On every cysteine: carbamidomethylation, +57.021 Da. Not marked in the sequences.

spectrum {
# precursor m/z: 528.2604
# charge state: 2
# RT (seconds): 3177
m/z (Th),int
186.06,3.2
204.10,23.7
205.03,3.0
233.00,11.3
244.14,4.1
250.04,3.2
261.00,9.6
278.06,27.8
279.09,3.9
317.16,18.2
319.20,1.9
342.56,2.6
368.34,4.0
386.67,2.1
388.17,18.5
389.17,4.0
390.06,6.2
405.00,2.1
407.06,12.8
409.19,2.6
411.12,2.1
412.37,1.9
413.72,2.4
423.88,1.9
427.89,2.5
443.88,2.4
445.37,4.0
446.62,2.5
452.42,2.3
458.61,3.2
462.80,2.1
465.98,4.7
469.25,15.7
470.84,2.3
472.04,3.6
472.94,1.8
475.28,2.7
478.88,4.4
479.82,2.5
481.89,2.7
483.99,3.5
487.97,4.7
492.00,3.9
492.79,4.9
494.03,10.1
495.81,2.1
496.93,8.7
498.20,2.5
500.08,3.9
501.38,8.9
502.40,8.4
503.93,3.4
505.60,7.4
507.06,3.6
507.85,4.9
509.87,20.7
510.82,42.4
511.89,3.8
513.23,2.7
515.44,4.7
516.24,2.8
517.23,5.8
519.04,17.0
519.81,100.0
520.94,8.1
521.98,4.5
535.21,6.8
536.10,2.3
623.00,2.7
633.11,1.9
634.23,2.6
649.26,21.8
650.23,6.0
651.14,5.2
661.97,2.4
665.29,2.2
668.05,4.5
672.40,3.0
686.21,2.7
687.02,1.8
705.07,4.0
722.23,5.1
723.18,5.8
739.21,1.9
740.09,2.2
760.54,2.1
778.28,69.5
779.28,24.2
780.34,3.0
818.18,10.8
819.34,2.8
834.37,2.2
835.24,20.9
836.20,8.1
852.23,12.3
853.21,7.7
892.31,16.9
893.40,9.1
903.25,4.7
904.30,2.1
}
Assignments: y7 778.28; b2 278.06; y7 iso1 779.28; y2 204.10; y6 649.26; b7-NH3 835.24; y4 388.17; y3 317.16; precursor-H2O 2+ 519.04; y8 or b8-NH3 892.31; b3 407.06; b7 852.23; b2-NH3 261.00; b7-NH3 iso1 836.20; b7 iso1 853.21; y5 535.21; b3-NH3 390.06; b6-NH3 722.23; a2 250.04; y5 iso1 536.10; b7-H2O 834.37; b6 739.21
Putative IDs:
- YNENFALGK (99%)
Calculated monoisotopic mass: 1054.5084 Da
Share of listed intensity explained: 42%
From protein: Uncharacterized protein (PIBRA_LOCUS5244, A0A9P0TBM8)
Protein positions: 224-232
Precursor neutral mass: 1054.506 Da
Residues the ladder does not order: Y1-N2, G8-K9

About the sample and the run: The sample originates from Pieris rapae rapae. The study characterizes the sperm proteome of the Cabbage White butterfly, comparing fertilizing eupyrene sperm with anucleate apyrene sperm. Sperm morphs were separated by panning from wild-caught adult males, pooled three males per biological replicate (six per morph), and analyzed label-free with technical replicates. Recorded for this sample: health: wild-caught adult male. Digestion enzyme: trypsin. Spectra were recorded on Orbitrap Fusion Lumos using CID fragmentation. Expect fragment mass errors of up to 0.5 m/z.